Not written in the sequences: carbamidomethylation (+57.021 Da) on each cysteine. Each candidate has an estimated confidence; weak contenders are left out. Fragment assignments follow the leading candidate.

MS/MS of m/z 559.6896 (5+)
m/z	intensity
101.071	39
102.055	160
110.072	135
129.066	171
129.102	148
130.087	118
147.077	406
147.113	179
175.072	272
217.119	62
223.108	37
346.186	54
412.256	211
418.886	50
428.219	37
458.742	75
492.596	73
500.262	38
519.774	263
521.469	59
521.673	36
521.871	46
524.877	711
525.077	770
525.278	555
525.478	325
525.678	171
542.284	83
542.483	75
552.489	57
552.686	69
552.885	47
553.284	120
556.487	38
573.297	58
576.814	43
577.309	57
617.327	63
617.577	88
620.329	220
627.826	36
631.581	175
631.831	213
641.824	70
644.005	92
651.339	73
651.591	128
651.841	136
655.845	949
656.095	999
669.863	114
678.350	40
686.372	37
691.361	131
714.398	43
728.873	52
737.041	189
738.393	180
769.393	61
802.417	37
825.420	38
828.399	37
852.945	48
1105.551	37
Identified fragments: y1 = 147.11 | y4 = 412.26 | y10++ = 576.81 | y11++ = 620.33 | y12++ = 669.86 | y13++ = 738.39 | y13+++ = 492.60 | y14++ = 802.42 | y15++ = 852.95 | y17+++ = 644.01 | y24^5 = 524.88 | y25^5 = 542.28 | b2 = 175.07 | y1-H2O = 129.10 | y1-NH3 = 130.09 | y9-NH3++ = 519.77 | a2 = 147.08 | imm(Q) = 101.07 | imm(E) = 102.06 | imm(H) = 110.07 | y24^5 isotope = 525.08 | y24^5 2nd isotope = 525.28 | y24^5 3rd isotope = 525.48 | y25^5 isotope = 542.48
First choice: SSPGHRATAPQTQHVSPMRQVEPPAK (prob. 90%)
Chemical formula: C118H192N40O37S | Intensity explained: 52% | Bond coverage: 11 of 25 | Protein match: Elongation factor 1-delta (EEF1D, P29692) | Position in protein: 118-143 | Species: Homo sapiens | Order not shown by the fragments: P3-A9, P10-Q11, P17-E22, P23-A25

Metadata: The sample material stems from Homo sapiens. Recorded for this sample: method: Q Exactive, LC-MS/MS. The protease used was trypsin. Fragmentation was carried out by HCD.